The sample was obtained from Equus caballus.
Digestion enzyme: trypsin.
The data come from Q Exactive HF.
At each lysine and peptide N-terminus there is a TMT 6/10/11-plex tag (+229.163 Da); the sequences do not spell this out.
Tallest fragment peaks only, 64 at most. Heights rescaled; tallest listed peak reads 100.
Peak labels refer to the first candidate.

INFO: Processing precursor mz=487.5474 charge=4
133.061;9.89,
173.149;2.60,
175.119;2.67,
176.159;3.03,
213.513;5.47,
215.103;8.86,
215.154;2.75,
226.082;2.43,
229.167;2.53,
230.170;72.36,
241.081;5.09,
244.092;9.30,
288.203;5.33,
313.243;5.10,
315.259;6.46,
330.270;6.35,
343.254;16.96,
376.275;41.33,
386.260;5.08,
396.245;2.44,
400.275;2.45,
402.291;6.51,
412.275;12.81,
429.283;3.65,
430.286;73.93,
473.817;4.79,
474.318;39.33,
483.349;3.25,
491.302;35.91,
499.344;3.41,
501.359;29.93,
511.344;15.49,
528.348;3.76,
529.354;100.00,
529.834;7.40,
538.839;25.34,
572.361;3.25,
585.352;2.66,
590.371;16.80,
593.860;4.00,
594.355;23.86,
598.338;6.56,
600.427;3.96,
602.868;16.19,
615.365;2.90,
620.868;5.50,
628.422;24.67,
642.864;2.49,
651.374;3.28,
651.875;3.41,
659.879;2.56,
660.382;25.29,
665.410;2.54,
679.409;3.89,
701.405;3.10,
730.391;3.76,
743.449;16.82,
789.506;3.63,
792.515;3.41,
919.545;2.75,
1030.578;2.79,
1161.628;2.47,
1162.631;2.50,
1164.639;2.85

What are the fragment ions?
376.275: y1+
491.302: y2+
590.371: y3+
474.318: y4++
538.839: y5++
602.868: y6++
660.382: y7++
343.254: b1+
430.286: b2+
529.354: b3+
628.422: b4+
743.449: b5+
679.409: b8++
572.361: y3-H2O+
529.834: y5-H2O++
593.860: y6-H2O++
594.355: y6-NH3++
651.374: y7-H2O++
651.875: y7-NH3++
701.405: y8-NH3++
412.275: b2-H2O+
511.344: b3-H2O+
315.259: a1+
402.291: a2+
501.359: a3+
600.427: a4+
215.103: internal VD
244.092: internal DQ
615.365: internal QEK
730.391: internal DQEK
230.170: tag ion

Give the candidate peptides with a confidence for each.
LSVVDQEKVDK, probability 99%